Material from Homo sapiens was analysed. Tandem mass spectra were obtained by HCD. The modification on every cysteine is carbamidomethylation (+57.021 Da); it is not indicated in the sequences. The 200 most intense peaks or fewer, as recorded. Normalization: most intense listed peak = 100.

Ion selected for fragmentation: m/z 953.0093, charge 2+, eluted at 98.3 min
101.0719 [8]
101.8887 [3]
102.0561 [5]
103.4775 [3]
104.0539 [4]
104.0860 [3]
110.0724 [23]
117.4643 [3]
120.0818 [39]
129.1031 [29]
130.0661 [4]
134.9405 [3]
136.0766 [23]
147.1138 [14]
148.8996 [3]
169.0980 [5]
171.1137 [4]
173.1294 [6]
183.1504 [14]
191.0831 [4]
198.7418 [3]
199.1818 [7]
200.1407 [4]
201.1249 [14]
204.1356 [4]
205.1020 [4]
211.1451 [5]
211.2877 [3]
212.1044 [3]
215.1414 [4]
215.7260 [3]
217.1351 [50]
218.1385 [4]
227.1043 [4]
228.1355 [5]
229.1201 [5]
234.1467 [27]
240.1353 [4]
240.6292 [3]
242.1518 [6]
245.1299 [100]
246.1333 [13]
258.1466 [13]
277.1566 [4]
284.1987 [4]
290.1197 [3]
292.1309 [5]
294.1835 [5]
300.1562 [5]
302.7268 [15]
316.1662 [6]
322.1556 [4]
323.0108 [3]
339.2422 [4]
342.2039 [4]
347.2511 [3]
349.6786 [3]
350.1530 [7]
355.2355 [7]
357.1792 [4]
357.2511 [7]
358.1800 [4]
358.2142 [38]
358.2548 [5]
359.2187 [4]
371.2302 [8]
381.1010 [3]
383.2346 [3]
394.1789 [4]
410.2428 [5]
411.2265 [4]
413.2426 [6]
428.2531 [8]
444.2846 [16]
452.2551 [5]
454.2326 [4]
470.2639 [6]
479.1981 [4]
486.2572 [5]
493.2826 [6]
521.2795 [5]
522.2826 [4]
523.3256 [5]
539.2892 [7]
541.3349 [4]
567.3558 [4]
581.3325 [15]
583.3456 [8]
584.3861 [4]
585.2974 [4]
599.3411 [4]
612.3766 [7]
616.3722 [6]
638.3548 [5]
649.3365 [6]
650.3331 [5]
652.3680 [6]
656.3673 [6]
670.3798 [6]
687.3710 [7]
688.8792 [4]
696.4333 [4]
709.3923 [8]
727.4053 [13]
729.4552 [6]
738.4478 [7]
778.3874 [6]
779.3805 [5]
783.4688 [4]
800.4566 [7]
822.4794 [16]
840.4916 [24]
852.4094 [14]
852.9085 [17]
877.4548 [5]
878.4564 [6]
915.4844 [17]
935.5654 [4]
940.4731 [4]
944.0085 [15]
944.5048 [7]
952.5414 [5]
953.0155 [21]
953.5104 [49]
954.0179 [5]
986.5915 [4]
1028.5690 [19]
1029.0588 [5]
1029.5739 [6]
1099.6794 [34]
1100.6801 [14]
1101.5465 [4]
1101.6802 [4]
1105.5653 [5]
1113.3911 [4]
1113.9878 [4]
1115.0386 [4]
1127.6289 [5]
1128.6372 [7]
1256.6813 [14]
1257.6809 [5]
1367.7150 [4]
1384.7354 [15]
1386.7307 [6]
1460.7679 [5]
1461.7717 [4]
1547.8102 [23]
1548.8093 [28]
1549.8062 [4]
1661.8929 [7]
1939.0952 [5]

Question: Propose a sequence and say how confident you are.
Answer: PFIYQEVIDLGGEPIKS (confidence 99%)

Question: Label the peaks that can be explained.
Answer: imm(Q) at 101.0719, imm(E) at 102.0561, imm(F) at 120.0818, imm(Y) at 136.0766, internal LG at 171.1137, internal PI-CO at 183.1504, internal EV-CO at 201.1249, internal PI at 211.1451, a2 at 217.1351, a2 isotope at 218.1385, internal EP at 227.1043, internal LGG at 228.1355, internal EV at 229.1201, y2 at 234.1467, b2 at 245.1299, b2 isotope at 246.1333, internal IY at 277.1566, internal YQ at 292.1309, internal PIK at 339.2422, internal EVI at 342.2039, internal QEV at 357.1792, b3 at 358.2142, b3 isotope at 359.2187, y4 at 444.2846, internal QEVI at 470.2639, a4 at 493.2826, b4 at 521.2795, b5 at 649.3365, y7 at 687.3710, b6 at 778.3874, y8 at 800.4566, b7 at 877.4548, y9 at 915.4844, precursor-H2O^2 at 944.0085, precursor-H2O^2 isotope at 944.5048, precursor^2 at 953.0155, y10 at 1028.5690, y10 isotope at 1029.5739, b9 at 1105.5653, y11 at 1127.6289, y12 at 1256.6813, y12 isotope at 1257.6809, y13-NH3 at 1367.7150, y13 at 1384.7354, y14 at 1547.8102, y14 isotope at 1548.8093, y14 2nd isotope at 1549.8062